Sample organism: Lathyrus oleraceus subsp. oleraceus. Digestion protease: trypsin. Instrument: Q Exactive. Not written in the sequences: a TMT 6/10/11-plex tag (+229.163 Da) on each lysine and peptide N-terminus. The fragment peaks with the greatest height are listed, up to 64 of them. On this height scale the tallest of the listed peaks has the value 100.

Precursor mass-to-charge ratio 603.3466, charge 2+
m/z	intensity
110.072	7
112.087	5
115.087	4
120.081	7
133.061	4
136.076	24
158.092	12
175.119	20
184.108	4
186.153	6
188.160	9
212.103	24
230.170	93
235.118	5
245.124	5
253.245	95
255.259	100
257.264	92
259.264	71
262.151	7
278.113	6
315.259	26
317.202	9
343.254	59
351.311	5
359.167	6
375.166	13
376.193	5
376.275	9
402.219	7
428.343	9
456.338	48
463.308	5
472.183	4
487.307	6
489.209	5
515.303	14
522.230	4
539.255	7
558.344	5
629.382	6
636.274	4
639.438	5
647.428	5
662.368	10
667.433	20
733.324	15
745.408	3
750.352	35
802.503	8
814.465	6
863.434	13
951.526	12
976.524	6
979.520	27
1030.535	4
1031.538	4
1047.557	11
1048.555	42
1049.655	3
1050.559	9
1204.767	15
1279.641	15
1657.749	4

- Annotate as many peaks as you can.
  112.09	imm(R-NH3)
136.08	imm(Y)
158.09	y1-NH3
175.12	y1
230.17	whole tag
245.12	y2-NH3
262.15	y2
315.26	a1
343.25	b1
359.17	y3-NH3
375.17	PNY internal
376.19	y3
428.34	a2
456.34	b2
489.21	PNYN internal
522.23	y4-NH3
539.26	y4
636.27	y5-NH3
639.44	a4
667.43	b4
733.32	y6-NH3
750.35	y6
863.43	y7

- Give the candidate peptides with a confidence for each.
  LLPNYNSR
Match probability: 99%

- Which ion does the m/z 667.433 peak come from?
  Assignment for m/z 667.433: b4, i.e. the first 4 residues (LLPN), charge 1+.

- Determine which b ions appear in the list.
  b1, b2 and b4.

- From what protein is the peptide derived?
  Vicilin, 14 kDa component (P02856, Pisum sativum), residues 87 to 94 (shared; other genes: 7).

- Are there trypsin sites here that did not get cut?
  Zero missed sites.